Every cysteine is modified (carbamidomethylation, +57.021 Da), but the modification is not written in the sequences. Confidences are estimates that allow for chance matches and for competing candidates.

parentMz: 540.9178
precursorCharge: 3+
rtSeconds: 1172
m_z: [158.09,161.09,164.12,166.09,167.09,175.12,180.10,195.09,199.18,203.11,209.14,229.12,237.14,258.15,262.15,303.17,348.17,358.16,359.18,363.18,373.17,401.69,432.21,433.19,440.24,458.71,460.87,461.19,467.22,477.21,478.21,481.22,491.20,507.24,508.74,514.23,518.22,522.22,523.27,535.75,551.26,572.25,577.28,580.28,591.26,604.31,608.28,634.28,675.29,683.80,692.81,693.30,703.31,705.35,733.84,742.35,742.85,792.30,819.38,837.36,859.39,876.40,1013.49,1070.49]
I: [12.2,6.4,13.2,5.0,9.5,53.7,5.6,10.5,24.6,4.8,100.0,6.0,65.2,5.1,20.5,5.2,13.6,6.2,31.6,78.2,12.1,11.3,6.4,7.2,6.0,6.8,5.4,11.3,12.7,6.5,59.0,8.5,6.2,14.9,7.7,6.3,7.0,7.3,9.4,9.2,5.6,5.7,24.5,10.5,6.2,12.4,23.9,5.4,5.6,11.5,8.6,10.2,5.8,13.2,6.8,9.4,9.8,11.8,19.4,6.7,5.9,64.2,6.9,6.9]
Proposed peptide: HVEGQGHGNQVN[+0.9840]GMR
Confidence: high
Close rivals: none in contention
Chemical formula: C64H101N25O23S
Precursor mass error: +5.7 ppm
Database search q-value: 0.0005
Source protein: Actin-interacting protein 1 (A0A8R2AI39)
Order not fixed by the main ion series: E3-Q5, G13-M14
Labelled peaks: 209.14 = a2 | 363.18 = y3 | 237.14 = b2 | 876.40 = y8 | 478.21 = y4 | 175.12 = y1 | 577.28 = y5 | 608.28 = b6 | 819.38 = y7 | 507.24 = y9(2+) | 348.17 = b3-18 | 705.35 = y6 | 158.09 = y1-17 | 373.17 = b7(2+) | 683.80 = y13-18(2+) | 461.19 = y4-17 | 401.69 = b8(2+) | 580.28 = a6 | 195.09 = internal GH | 167.09 = internal GH-28 | 742.35 = y14(2+) | 535.75 = y10(2+) | 692.81 = y13(2+) | 1070.49 = y10 | 733.84 = y14-17(2+) | 458.71 = b9(2+) | 514.23 = b10-17(2+) | 591.26 = b6-17 | 229.12 = internal VE | 859.39 = y8-17 | 551.26 = b5

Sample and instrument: The biological source of the sample is Bombyx mori. Sample conditions: material: whole animal; time: egg, freshly laid (white); stage: egg. The protein sample was treated with trypsin for digestion. Recorded with HCD fragmentation (instrument: Orbitrap Exploris 480).